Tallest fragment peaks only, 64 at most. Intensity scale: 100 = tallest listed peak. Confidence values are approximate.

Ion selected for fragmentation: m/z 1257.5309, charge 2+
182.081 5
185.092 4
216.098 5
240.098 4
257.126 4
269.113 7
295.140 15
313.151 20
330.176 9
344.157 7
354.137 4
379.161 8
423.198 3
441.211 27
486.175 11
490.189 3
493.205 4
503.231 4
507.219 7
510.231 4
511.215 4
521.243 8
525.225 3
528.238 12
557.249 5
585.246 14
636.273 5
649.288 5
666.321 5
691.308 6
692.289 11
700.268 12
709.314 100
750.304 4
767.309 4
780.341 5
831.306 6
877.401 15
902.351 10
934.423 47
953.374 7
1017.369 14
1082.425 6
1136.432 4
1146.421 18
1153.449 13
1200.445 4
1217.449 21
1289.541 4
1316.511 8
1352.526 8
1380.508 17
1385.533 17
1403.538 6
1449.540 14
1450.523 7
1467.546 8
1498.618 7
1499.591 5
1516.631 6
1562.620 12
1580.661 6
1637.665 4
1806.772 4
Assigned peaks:
- y1+, 182.081
- y2+, 269.113
- y4+, 525.225
- y6+, 709.314
- y7+, 780.341
- y8+, 877.401
- y9+, 934.423
- b4+, 486.175
- b5+, 585.246
- b6+, 700.268
- b7+, 831.306
- b8+, 902.351
- b9+, 1017.369
- b10+, 1146.421
- b11+, 1217.449
- b12+, 1380.508
- b13+, 1467.546
- b14+, 1580.661
- b15+, 1637.665
- y3-H2O+, 379.161
- y4-H2O+, 507.219
- y6-H2O+, 691.308
- y6-NH3+, 692.289
- b5-CH4SO+, 521.243
- b6-CH4SO+, 636.273
- b7-CH4SO+, 767.309
- b9-CH4SO+, 953.374
- b11-CH4SO+, 1153.449
- b11-NH3+, 1200.445
- b12-CH4SO+, 1316.511
- b13-H2O+, 1449.540
- b13-NH3+, 1450.523
- b14-CH4SO+, 1516.631
- b14-H2O+, 1562.620
- a5+, 557.249
- a12+, 1352.526
- internal-PS, 185.092
- internal-SQ, 216.098
- internal-QQ, 257.126
- internal-PSQ-H2O, 295.140
- internal-PSQ, 313.151
- internal-SQQ, 344.157
- internal-PSQQ, 441.211
- internal-PSQQS, 528.238
Best candidate: NSM(ox)HVDMADEAYSIGPAPSQQSY
P(correct): 0.95
Next best: none found
Modifications: oxidation on M3
Calculated mass: 2513.0475 Da
Mass error: -0.1 ppm
Bonds covered: 17 of 22
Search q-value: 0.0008
Organism: Homo sapiens
Observed mass: 2513.047 Da
Peptide ends: one end was not made by the enzyme
Order not shown by the fragments: N1-H4, P18-S19

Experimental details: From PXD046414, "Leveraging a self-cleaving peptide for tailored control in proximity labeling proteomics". Organism(s): Homo sapiens. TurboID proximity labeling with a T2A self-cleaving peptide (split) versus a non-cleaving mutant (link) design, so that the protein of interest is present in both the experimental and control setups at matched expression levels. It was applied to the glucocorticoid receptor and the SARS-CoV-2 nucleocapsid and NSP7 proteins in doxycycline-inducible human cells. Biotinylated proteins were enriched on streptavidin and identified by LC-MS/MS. Experimental condition: material: cells; extract: streptavidin pull-down of biotinylated proteins. The enzyme used for digestion was trypsin. The spectra were recorded on Q Exactive HF. Processing: isotope clusters collapsed and converted to charge 1; other peaks left as measured.